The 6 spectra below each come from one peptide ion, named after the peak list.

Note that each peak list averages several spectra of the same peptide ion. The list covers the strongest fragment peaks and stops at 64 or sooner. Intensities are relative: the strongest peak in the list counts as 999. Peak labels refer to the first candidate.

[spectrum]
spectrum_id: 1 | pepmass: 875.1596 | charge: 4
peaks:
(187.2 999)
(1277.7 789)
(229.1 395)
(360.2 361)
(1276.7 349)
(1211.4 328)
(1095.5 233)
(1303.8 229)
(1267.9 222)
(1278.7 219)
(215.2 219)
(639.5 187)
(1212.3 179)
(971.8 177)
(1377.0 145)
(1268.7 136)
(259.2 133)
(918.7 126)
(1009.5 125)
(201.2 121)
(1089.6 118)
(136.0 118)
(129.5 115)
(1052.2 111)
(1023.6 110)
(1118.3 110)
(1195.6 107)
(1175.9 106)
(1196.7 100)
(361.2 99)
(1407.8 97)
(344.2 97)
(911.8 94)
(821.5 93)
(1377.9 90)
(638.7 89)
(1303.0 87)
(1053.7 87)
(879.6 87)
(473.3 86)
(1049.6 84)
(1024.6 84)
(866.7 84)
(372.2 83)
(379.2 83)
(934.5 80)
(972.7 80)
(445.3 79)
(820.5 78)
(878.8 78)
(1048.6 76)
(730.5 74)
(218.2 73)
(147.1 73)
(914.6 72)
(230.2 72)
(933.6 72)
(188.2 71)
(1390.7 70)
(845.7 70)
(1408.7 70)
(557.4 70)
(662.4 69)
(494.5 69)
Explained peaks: 147.1 y1 +K, 218.2 y2 +A, 494.5 y4 +LY, 879.6 y8, 1023.6 y10 +GS, 1195.6 y12 +GD, 1407.8 y14 +PD, 911.8 y17^2+ +REE, 1053.7 y19^2+ +HF, 1118.3 y20^2+ +E, 1175.9 y21^2+ +D, 1211.4 y22^2+ +A, 1267.9 y23^2+ +L, 845.7 y23^3+, 1303.0 y24^2+ +A, 1377.0 y25^2+ +F, 971.8 y26^3+ +C[Carbamidomethyl], 1009.5 y27^3+ +L, 1052.2 y28^3+ +E, 1095.5 y29^3+ +E, 215.2 b2 +TI, 344.2 b3 +E, 473.3 b4 +E, 201.2 y2-17, 1390.7 y14-17, 187.2 a2, 445.3 a4, 136.0 immonium Y, 1024.6 y10 isotope, 1196.7 y12 isotope, 1408.7 y14 isotope
ID: TIEELC[Carbamidomethyl]FALADEHFREEPDGDGSSAVQLYAK
ID confidence: confident, 99%

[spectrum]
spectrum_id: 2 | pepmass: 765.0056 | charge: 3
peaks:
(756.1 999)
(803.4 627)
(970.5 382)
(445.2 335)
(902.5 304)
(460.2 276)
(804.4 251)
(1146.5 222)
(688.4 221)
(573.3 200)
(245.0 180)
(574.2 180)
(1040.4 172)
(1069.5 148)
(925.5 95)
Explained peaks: 460.2 y4, 573.3 y5 +I, 688.4 y6 +D, 803.4 y7 +D, 902.5 y8 +V, 1146.5 y10 +DE, 445.2 b4, 804.4 y7 isotope
ID: SKDNPEAM[Oxidation]EEDEVDDIAEIK
ID confidence: probable, 90%

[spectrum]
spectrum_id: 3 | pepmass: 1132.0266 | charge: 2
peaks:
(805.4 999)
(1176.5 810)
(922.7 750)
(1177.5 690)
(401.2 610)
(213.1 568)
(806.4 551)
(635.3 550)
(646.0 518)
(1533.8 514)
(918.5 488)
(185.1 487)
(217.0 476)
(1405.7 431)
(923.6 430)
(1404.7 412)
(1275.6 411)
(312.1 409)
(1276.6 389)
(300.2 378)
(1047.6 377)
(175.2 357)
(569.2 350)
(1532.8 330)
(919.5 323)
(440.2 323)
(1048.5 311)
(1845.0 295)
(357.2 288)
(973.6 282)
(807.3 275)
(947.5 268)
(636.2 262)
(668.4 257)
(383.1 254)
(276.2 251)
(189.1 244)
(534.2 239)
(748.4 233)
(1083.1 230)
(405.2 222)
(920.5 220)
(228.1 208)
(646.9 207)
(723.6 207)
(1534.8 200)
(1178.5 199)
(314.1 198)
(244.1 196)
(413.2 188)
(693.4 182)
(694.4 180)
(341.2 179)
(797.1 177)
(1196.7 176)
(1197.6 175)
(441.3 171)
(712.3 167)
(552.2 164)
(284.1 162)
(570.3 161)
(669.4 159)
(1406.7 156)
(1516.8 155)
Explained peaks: 175.2 y1 +R, 276.2 y2 +T, 405.2 y3 +E, 534.2 y4 +E, 635.3 y5 +T, 748.4 y6 +L, 805.4 y7 +G, 918.5 y8 +L, 1047.6 y9 +E, 1176.5 y10 +E, 1275.6 y11 +V, 1404.7 y12 +E, 1533.8 y13 +Q[Deamidated], 1845.0 y16 +PDV, 973.6 y17^2+ +T, 217.0 b2 +SE, 1516.8 y13-17, 401.2 b4-18, 712.3 b7-18, 189.1 a2, 636.2 y5 isotope, 806.4 y7 isotope, 919.5 y8 isotope, 1048.5 y9 isotope, 1177.5 y10 isotope, 1276.6 y11 isotope, 1405.7 y12 isotope, 1534.8 y13 isotope
ID: SETTPDVQ[Deamidated]EVEELGLTEETR
ID confidence: confident, 99%

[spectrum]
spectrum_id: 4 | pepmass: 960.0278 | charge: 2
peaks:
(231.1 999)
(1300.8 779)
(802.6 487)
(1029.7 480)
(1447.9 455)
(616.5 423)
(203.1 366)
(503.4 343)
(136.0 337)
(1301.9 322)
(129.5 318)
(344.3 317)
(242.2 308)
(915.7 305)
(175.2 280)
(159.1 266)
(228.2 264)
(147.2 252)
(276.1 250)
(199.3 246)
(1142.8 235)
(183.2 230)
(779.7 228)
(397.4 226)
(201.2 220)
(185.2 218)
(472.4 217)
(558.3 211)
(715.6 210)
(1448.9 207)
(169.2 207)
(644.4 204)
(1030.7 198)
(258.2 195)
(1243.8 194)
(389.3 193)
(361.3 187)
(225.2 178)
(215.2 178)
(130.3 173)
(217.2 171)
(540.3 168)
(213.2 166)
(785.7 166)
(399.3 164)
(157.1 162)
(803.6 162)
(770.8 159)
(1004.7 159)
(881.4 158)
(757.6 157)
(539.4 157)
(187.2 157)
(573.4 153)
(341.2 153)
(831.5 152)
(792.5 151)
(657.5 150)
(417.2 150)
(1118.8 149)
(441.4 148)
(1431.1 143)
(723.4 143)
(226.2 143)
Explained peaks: 147.2 y1 +K, 276.1 y2 +E, 389.3 y3 +L, 503.4 y4 +N, 616.5 y5 +L, 715.6 y6 +V, 802.6 y7 +S, 915.7 y8 +L, 1029.7 y9 +N, 1142.8 y10 +L, 1243.8 y11 +T, 1300.8 y12 +G, 1447.9 y13 +F, 231.1 b2 +TE, 344.3 b3 +I, 472.4 b4 +Q, 1004.7 b9, 258.2 y2-18, 779.7 y14-18^2+, 213.2 b2-18, 203.1 a2, 803.6 y7 isotope, 1030.7 y9 isotope, 1301.9 y12 isotope, 1448.9 y13 isotope
ID: TEIQFGTLNLSVLNLEK
ID confidence: confident, 99%

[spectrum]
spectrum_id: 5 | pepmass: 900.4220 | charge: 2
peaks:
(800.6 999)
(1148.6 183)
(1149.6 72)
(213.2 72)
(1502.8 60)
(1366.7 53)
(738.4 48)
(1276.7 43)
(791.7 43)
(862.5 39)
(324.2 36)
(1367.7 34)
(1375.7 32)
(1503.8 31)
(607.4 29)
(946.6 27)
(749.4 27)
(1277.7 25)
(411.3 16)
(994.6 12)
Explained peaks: 607.4 y5, 738.4 y6 +M, 1148.6 y10, 1276.7 y12 +GA, 1502.8 y14 +PE, 800.6 y15^2+ +P, 749.4 b8, 1149.6 y10 isotope, 1277.7 y12 isotope, 1503.8 y14 isotope
ID: SLPPEGAPAELMEEDSK
ID confidence: probable, 90%

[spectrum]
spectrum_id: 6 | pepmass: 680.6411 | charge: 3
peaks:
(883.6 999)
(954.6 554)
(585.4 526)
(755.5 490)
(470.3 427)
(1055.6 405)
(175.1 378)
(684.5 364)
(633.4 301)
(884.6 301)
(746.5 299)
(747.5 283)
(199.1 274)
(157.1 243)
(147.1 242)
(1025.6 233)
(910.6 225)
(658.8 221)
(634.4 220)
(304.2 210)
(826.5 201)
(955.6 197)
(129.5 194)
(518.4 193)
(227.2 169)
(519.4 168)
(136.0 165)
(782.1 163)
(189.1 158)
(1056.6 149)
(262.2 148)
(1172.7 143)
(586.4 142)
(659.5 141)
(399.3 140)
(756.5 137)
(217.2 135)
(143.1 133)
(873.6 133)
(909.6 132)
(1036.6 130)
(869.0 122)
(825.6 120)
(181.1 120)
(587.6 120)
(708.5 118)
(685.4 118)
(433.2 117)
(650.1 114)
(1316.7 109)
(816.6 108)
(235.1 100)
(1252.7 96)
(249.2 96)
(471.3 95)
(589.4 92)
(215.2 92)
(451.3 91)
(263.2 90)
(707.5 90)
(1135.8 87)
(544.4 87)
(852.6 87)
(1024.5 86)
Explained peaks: 399.3 y3 +SHR, 470.3 y4 +A, 585.4 y5 +D, 684.5 y6 +V, 755.5 y7 +A, 826.5 y8 +A, 883.6 y9 +G, 954.6 y10 +A, 1055.6 y11 +T, 1316.7 y13 +NM[Oxidation], 658.8 y13^2+, 708.5 y14^2+ +V, 782.1 y15^2+ +F, 825.6 y16^2+ +S, 869.0 y17^2+ +S, 304.2 b3 +SSE, 816.6 y16-18^2+, 147.1 a2, 157.1 b2-18 or y1-18, 175.1 b2 or y1, 471.3 y4 isotope, 586.4 y5 isotope, 685.4 y6 isotope, 756.5 y7 isotope, 884.6 y9 isotope, 955.6 y10 isotope, 1056.6 y11 isotope
ID: SSESSFVNM[Oxidation]TAGAAVDASHR
ID confidence: confident, 99%

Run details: Sampled organism(s): Zea mays. Fragmentation method: HCD. Fragments were measured at unit resolution, so match them within 0.5 m/z.